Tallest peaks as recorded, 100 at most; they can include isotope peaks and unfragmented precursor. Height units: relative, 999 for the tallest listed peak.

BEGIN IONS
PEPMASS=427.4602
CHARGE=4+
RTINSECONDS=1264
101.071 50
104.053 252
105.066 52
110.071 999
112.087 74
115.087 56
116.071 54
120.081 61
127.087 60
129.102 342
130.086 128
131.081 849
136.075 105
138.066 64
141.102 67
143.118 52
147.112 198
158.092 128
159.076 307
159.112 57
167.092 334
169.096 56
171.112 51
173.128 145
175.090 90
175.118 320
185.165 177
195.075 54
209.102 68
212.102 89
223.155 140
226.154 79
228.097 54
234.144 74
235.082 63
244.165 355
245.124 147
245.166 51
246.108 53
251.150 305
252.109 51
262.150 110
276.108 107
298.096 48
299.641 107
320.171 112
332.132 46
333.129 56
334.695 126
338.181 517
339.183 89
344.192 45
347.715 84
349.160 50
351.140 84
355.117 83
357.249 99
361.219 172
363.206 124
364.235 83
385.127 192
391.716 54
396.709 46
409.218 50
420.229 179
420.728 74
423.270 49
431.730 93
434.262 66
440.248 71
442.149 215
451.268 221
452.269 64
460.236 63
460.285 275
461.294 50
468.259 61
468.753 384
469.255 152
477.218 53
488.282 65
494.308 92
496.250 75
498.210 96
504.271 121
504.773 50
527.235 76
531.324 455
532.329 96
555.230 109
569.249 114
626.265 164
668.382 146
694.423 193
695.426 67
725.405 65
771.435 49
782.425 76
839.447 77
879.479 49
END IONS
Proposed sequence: unknown
Precursor neutral mass: 1705.812 Da

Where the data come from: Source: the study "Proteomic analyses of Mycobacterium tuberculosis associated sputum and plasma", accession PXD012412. The study covers Mycobacterium tuberculosis and Homo sapiens. The sample: extract: FASP tryptic digest. Cleaved with trypsin. Instrument used: Q Exactive. Fragmentation used: HCD.